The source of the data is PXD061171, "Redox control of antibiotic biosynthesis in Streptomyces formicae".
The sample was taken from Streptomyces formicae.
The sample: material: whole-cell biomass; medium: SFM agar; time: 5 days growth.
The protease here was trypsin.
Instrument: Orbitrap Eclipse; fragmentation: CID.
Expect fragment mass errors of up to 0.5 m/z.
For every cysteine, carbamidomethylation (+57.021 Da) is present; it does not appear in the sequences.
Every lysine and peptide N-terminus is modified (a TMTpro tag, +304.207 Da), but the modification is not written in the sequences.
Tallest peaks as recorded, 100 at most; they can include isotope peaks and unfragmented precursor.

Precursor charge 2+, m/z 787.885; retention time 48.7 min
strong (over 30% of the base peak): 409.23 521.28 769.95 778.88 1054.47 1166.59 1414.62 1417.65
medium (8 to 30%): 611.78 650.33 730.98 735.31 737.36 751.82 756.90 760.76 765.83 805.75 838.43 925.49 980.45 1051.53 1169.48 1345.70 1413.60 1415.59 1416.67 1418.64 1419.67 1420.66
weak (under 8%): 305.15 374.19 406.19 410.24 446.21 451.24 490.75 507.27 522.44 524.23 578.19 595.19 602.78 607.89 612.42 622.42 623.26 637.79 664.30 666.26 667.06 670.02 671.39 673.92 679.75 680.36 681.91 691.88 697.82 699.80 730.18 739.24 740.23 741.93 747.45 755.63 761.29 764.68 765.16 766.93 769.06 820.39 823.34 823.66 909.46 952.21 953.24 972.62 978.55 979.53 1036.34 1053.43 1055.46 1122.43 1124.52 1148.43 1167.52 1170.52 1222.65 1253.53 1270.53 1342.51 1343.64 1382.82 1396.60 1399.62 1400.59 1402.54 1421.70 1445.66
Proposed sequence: TDESTAAADSFR
Certainty: firm, 99%
Modifications: only the fixed ones; Formula: C59[13C]7H104N16[15N]2O26; Calculated monoisotopic mass: 1573.7545 Da; Explained intensity: 37%; Backbone bonds with an ion: 9 of 11; Source protein: HTH lysR-type domain-containing protein (KY5_0377, A0A291Q1L6); Species: Streptomyces formicae; Measured neutral mass: 1573.755 Da; Order not shown by the fragments: S4-A6
Annotation:
  305.15 y(2)-NH3+
  406.19 b(1)+
  409.23 y(3)+
  410.24 y(3)+ isotope
  507.27 y(4)-NH3+
  521.28 b(2)+
  522.44 b(2)+ isotope
  524.23 y(4)+
  578.19 y(5)-NH3+
  595.19 y(5)+
  622.42 a(3)+
  650.33 b(3)+
  666.26 y(6)+
  667.06 y(6)+ isotope
  737.36 b(4)+ or y(7)+
  778.88 prec-H2O++
  838.43 b(5)+ or y(8)+
  909.46 b(6)+
  925.49 y(9)+
  980.45 b(7)+
  1051.53 b(8)+
  1054.47 y(10)+
  1055.46 y(10)+ isotope
  1166.59 b(9)+
  1167.52 b(9)+ isotope
  1169.48 y(11)+
  1170.52 y(11)+ isotope
  1253.53 b(10)+
  1400.59 b(11)+